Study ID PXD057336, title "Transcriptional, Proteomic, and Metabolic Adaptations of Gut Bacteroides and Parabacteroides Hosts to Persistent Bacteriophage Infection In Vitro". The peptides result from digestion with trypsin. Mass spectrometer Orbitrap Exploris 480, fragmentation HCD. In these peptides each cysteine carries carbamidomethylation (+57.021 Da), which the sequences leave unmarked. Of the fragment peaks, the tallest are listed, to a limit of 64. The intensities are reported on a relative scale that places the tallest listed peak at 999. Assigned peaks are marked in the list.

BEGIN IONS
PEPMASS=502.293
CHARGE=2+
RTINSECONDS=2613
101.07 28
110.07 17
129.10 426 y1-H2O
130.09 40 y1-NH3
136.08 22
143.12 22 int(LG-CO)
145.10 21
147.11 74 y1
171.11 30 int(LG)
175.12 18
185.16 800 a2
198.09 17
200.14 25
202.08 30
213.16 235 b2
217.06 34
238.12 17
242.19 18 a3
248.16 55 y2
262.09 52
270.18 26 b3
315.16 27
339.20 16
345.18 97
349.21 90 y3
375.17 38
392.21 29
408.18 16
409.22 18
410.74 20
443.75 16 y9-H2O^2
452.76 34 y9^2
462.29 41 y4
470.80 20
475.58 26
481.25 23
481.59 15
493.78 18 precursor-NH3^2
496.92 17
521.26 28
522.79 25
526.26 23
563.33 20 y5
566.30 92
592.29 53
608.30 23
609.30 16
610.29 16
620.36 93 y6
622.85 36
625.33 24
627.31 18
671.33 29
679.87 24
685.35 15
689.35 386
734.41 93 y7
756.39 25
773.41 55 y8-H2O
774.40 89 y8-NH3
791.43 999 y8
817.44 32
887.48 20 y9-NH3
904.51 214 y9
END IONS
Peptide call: VLGNGTLTTK
Probability: 0.99
Modified residues: none
Chemical formula: C43H78N12O15
Calculated mass: 1002.5710 Da
Explained intensity: 70%
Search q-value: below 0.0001
Source protein: Large ribosomal subunit protein uL15 (rplO, A0A139L2T5)
Location: 113-122
Taxon: Bacteroides intestinalis
Order not fixed by the main ion series: none
Looks chimeric with: M[Oxidation]NLSNLKPAEGSTK/3 at m/z 502.59, with 262.09 is b2; 375.17 is b3; 392.21 is y4; 521.26 is y5; 592.29 is y6; 689.35 is y7; 817.44 is y8